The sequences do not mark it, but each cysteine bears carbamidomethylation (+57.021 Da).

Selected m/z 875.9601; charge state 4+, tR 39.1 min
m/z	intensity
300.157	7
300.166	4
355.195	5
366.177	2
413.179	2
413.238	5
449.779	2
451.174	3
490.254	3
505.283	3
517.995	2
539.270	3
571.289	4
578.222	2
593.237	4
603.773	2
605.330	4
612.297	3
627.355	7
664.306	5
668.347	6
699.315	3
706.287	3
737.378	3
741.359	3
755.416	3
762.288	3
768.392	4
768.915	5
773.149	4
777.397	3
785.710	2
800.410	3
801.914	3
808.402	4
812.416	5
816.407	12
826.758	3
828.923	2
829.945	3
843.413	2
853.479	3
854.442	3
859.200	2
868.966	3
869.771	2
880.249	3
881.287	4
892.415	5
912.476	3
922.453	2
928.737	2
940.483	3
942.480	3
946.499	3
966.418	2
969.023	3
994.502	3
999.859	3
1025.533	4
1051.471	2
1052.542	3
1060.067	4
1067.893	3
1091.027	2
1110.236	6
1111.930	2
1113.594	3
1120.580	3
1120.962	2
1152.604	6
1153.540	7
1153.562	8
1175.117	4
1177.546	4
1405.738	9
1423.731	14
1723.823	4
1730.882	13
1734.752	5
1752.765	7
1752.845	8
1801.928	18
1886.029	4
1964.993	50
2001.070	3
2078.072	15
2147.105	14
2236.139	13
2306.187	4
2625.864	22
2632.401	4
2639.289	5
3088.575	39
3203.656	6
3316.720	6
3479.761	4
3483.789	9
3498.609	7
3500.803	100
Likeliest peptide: AVELPEKQEQLSAIYAVLDHLPEANHTSLER
Confidence: good, 90%
Mods: none
Molecular formula: C154H246N42O51
Precursor error: +4.7 ppm
Explained intensity: 52%
Bonds covered: 12 of 30
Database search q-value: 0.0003
From protein: Unconventional myosin-IXb (Myo9b, Q9QY06)
Location: 1752-1782
Species: Mus musculus
Order not fixed by the main ion series: A1-E3, P5-Q10, S12-A13, L18-L21, P22-H26, S28-R31
Assignments:
- b3, 300.157
- int LDH, 366.177
- b4, 413.238
- y5, 605.330
- int PEKQE, 612.297
- b12-NH3 2+, 668.347
- b14 2+, 768.915
- y14 2+, 816.407
- b27 3+, 999.859
- y28 3+, 1067.893
- b10, 1152.604
- y10, 1153.562
- y21 2+, 1175.117
- b13-H2O, 1405.738
- b13, 1423.731
- y15, 1730.882
- y16, 1801.928
- y17, 1964.993
- y18, 2078.072
- y20, 2236.139
- y27, 3088.575
- parent, 3500.803

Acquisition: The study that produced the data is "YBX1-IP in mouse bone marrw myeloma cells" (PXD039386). The sample under study is from Mus musculus. Peptides were generated by digestion with trypsin. MS2 spectra: CID, acquired on Q Exactive HF.